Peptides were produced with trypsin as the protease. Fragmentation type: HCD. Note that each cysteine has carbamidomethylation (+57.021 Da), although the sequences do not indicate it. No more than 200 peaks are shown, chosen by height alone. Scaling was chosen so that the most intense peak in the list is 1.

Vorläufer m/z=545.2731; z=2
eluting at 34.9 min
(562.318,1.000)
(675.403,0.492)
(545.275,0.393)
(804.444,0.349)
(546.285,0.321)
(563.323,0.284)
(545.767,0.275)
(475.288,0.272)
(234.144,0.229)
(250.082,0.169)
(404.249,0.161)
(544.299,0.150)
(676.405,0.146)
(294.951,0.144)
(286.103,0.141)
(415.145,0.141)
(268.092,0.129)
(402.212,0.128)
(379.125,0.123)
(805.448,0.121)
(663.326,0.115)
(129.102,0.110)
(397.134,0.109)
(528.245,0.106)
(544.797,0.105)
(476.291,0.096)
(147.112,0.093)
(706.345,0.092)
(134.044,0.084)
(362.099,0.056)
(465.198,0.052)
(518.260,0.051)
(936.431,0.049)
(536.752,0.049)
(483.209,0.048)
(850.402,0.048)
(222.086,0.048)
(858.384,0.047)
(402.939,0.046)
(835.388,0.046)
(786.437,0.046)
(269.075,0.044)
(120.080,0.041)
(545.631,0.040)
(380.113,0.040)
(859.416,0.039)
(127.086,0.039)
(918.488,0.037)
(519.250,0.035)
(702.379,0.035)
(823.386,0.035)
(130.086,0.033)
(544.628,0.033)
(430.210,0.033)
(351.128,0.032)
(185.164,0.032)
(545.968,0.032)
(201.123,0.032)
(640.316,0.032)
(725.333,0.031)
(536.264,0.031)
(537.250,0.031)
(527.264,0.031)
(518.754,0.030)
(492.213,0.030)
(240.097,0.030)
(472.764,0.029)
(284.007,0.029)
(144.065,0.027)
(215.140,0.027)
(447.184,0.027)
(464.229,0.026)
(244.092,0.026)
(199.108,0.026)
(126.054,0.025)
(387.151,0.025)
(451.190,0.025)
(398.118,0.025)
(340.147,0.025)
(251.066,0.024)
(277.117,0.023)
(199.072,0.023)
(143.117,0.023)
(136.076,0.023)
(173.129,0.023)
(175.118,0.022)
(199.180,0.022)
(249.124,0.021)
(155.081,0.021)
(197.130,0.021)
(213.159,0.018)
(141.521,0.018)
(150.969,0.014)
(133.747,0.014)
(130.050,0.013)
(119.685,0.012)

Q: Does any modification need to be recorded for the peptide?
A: Yep: acetylation on the N-terminus.

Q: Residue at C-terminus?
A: Lysine, written K.

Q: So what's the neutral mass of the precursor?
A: 1088.532 Da; that is (m/z − 1.00728) times 2.

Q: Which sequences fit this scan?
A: [Acetyl]-ENELSAGLSK (prob. 0.99)

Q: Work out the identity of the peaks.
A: 129.102 y(1)-H2O, 130.086 y(1)-NH3, 144.065 a(1), 147.112 y(1), 173.129 int. LS-CO, 201.123 int. LS, 234.144 y(2), 244.092 int. NE, 268.092 b(2)-H2O, 269.075 b(2)-NH3, 286.103 b(2), 387.151 a(3), 397.134 b(3)-H2O, 398.118 b(3)-NH3, 404.249 y(4), 415.145 b(3), 475.288 y(5), 476.291 y(5) M+1, 536.264 p-H2O++, 545.275 p++, 562.318 y(6), 563.323 y(6) M+1, 675.403 y(7), 676.405 y(7) M+1, 786.437 y(8)-H2O, 804.444 y(8), 805.448 y(8) M+1, 918.488 y(9)

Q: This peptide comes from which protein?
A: Geminin (GMNN, O75496), residues 41 to 50.